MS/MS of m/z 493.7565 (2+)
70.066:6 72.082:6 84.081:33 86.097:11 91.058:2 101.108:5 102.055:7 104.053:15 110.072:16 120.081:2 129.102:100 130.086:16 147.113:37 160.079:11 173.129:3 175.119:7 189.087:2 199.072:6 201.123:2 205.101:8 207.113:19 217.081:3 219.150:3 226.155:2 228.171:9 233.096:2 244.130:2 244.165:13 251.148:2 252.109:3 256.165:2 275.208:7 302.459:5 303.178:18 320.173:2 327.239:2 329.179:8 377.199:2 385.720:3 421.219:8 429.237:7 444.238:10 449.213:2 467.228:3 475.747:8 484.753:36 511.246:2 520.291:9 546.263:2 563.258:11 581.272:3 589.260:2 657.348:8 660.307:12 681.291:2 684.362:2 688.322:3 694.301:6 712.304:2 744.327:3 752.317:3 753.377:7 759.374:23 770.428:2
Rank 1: ESLHNMKK
Reliability: 0.99
Molecular formula: C41H71N13O13S; Matched intensity: 62%; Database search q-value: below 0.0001; Order taken from the database: none
Interpreted peaks:
70.066 6 ?
72.082 6 ?
84.081 33 immonium K-NH3
86.097 11 immonium L/I
91.058 2 ?
101.108 5 immonium K
102.055 7 a1
104.053 15 immonium M
110.072 16 immonium H
120.081 2 ?
129.102 100 y1-H2O
130.086 16 y1-NH3
147.113 37 y1
160.079 11 ?
173.129 3 ?
175.119 7 ?
189.087 2 a2
199.072 6 b2-H2O
201.123 2 ?
205.101 8 ?
207.113 19 ?
217.081 3 b2
219.150 3 ?
226.155 2 ?
228.171 9 ?
233.096 2 ?
244.130 2 ?
244.165 13 ?
251.148 2 ?
252.109 3 ?
256.165 2 ?
275.208 7 y2
302.459 5 ?
303.178 18 ?
320.173 2 ?
327.239 2 ?
329.179 8 y5 2+
377.199 2 ?
385.720 3 y6 2+
421.219 8 ?
429.237 7 y7 2+
444.238 10 ?
449.213 2 b4-H2O
467.228 3 b4
475.747 8 ?
484.753 36 prec-H2O 2+
511.246 2 internal HNMK
520.291 9 y4
546.263 2 ?
563.258 11 b5-H2O
581.272 3 b5
589.260 2 ?
657.348 8 y5
660.307 12 ?
681.291 2 ?
684.362 2 ?
688.322 3 ?
694.301 6 b6-H2O
712.304 2 b6
744.327 3 ?
752.317 3 ?
753.377 7 ?
759.374 23 ?
770.428 2 y6
Looks chimeric with: VKVNQDQR (2+), giving 175.119 y1; 228.171 b2; 303.178 y2; 327.239 b3; 546.263 y4; 660.307 y5; 684.362 b6; 759.374 y6

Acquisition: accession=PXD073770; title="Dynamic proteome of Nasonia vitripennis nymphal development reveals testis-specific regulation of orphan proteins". Sample from Nasonia vitripennis. Cleavage enzyme: trypsin. Instrument: Q Exactive HF.